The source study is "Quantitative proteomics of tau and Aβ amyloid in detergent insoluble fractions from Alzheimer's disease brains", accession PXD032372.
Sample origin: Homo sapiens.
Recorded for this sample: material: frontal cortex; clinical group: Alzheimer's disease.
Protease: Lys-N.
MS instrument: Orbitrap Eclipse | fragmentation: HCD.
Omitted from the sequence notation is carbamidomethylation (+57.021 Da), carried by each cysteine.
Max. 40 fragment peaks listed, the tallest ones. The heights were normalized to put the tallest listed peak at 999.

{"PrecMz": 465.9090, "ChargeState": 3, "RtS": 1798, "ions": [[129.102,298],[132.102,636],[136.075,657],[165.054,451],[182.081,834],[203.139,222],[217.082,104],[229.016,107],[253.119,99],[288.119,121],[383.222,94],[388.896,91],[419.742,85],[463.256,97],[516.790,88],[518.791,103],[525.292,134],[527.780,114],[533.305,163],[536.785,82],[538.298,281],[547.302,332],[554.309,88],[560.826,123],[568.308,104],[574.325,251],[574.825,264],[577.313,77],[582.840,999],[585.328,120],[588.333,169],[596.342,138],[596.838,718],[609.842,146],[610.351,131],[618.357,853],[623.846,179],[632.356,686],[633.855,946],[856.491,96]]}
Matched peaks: 182.081 y1 +Y; 253.119 y2 +A; 129.102 b2++ +KK; 856.491 b8; 536.785 b10++ +SE; 419.742 b8-H2O++; 463.256 b9-H2O++; 527.780 b10-H2O++; 288.119 int EAS; 136.075 imm Y
ID: KKNSVVEASEAAY
How sure: probable
Modifications: none | Elemental formula: C60H98N16O22 | Intensity explained: 22% | Backbone bonds with an ion: 5 of 12 | Source protein: 14-3-3 protein eta (YWHAH, Q04917) | Location: 142-154 | Organism: Homo sapiens